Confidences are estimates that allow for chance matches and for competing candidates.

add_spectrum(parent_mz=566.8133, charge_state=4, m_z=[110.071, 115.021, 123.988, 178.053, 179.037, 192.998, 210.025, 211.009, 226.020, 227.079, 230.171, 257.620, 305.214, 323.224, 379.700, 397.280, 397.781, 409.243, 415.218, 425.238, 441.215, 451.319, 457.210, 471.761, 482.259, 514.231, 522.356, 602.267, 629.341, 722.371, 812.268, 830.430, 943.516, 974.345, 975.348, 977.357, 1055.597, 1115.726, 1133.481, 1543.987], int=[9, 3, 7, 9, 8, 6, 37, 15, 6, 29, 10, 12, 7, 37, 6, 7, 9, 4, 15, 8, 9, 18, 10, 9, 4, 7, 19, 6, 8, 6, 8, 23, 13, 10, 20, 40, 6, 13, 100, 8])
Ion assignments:
- imm. H, 110.071
- intact tag, 305.214
- b5++, 379.700
- b6++, 415.218
- y1+, 451.319
- b7++, 471.761
- y2+, 522.356
- b8+, 1055.597
Best hit: (tmtpro)-MGHAGALISGGADTAQAK(tmtpro) (90%)
Mods: a TMTpro tag on the N-terminus and a TMTpro tag on K18; Molecular formula: C84[13C]14H164N24[15N]4O30S; Theoretical neutral mass: 2263.2240 Da; Share of listed intensity explained: 15%; Bond coverage: 6 of 17; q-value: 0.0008; Order taken from the database: M1-G5, S9-Q16

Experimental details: The proteins were cleaved with trypsin. Instrument of acquisition: Orbitrap Exploris 480. Note that fragments of known charge are reported as if singly charged.